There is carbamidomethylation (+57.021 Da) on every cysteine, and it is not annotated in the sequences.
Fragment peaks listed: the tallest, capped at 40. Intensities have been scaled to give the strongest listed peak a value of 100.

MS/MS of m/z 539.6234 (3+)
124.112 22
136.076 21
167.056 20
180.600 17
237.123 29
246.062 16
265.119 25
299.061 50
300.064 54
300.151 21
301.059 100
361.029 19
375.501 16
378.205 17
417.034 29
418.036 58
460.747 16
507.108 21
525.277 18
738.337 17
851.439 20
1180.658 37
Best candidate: TYLFLQEYLDAIK, 0.90
Elemental formula: C78H117N15O22
Calculated mass: 1615.8498 Da
Precursor error: -0.9 ppm
Intensity explained: 20%
Bonds covered: 4 of 12
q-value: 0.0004
Stretches of unproven order: T1-Y2, L5-Q6, E7-K13
Fragment matches: Y immonium (136.076), a2 (237.123), b2 (265.119), b3 (378.205), b4 (525.277), y7 (851.439)

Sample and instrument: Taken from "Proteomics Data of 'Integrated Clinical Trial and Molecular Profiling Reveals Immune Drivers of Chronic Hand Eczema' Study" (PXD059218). The origin of the sample is Homo sapiens. Conditions of this sample: material: skin. The sample was digested using trypsin. Which instrument and fragmentation? Orbitrap Exploris 480 and HCD.